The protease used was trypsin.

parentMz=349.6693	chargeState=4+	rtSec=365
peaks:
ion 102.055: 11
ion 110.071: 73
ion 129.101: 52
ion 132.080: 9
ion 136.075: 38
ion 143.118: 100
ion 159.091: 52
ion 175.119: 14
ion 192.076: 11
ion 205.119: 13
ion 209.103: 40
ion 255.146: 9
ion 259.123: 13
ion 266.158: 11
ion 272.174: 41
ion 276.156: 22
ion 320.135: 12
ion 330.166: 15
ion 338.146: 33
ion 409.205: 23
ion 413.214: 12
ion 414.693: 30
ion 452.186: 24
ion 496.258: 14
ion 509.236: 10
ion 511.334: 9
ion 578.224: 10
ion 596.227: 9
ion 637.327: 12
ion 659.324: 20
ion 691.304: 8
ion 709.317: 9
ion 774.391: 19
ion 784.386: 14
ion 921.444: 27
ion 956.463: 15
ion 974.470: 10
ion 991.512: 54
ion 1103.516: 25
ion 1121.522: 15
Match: AHENVWYSHPR - 99%
Modifications: none
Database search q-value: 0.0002
Neutral mass: 1394.648 Da
Residues whose order the peaks leave open: A1-H2, V5-W6
Peak assignments: H immonium at 110.071, W immonium at 159.091, y2 at 272.174, b2 at 209.103, Y immonium at 136.075, b3 at 338.146, y6-NH3^2+ at 414.693, b4 at 452.186, y5 at 659.324, y5^2+ at 330.166, y1 at 175.119, y4 at 496.258, y3^2+ at 205.119, b3-H2O at 320.135, E immonium at 102.055, y2-NH3 at 255.146